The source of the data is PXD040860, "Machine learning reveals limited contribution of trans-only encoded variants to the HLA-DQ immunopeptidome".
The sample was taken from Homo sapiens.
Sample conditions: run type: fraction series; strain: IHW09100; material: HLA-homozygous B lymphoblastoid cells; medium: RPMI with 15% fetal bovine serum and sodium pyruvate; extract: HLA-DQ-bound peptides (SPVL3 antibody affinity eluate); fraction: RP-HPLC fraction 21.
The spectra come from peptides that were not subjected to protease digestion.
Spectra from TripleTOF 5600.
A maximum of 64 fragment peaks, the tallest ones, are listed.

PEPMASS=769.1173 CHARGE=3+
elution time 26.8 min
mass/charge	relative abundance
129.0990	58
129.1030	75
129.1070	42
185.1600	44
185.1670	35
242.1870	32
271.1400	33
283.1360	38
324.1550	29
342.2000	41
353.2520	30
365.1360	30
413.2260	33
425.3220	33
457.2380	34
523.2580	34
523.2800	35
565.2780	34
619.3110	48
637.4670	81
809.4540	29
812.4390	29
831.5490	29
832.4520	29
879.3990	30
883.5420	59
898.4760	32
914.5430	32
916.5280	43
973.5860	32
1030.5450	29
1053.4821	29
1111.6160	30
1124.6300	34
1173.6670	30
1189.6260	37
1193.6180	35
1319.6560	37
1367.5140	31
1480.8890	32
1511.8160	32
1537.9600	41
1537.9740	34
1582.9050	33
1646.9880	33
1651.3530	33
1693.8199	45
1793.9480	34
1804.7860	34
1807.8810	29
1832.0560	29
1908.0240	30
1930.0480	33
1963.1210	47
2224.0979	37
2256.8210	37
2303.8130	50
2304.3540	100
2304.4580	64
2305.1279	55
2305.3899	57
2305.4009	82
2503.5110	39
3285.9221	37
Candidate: IVEALNGKEVAAQVKAPLVLKD (confidence 80%)
Assigned peaks:
185.17: a2
342.20: b3
413.23: b4
883.54: y8
916.53: b18^2
973.59: y19-18^2
1124.63: b11
1480.89: y14
1832.06: b18